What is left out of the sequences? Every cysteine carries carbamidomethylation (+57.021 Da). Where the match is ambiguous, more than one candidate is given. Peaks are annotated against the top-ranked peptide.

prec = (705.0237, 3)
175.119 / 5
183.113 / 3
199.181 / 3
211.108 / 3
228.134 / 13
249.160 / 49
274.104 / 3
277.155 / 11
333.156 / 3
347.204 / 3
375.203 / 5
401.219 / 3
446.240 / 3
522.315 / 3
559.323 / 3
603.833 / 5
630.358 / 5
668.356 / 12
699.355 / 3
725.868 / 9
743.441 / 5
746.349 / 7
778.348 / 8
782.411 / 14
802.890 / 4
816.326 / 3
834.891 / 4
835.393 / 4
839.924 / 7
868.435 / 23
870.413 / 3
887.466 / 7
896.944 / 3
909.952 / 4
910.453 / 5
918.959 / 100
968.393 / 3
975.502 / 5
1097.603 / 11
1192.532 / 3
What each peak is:
y(1) +R 175.119
y(3) +TA 347.204
y(10)^2 603.833
y(11)^2 +E 668.356
y(12)^2 +D 725.868
y(13)^2 +I 782.411
y(14)^2 +D 839.924
y(15)^2 +G 868.435
y(16)^2 +T 918.959
y(17)^2 +I 975.502
b(2) +YI 277.155
y(16)-H2O^2 909.952
y(16)-NH3^2 910.453
a(2) 249.160
precursor-NH3^3 699.355
int LN 228.134
int TGD 274.104
Suggested sequence: YITGDIDEAYLNRLETAR (confidence 0.99)
Mods: none; Formula: C92H145N25O32; Monoisotopic mass: 2112.0487 Da; Error: +0.2 ppm; Bond coverage: 10 of 17; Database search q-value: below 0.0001; Protein match: Amidophosphoribosyltransferase (purF, Q0K8I2); Protein's organism: Cupriavidus necator; Order not shown by the fragments: A9-E15, T16-A17

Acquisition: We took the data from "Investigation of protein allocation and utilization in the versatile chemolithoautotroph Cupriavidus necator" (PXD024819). The specimen is from Cupriavidus necator H16. Experimental condition: strain: H16 (DSM 428); genome: GCA_000009285.2; material: whole cells; setting: chemostat steady state; medium: minimal medium, ammonium limitation (fructose carbon source); dilution rate: 0.25 per hour. Protease for the digest: trypsin. Tandem mass spectra were obtained on Q Exactive HF by means of HCD fragmentation.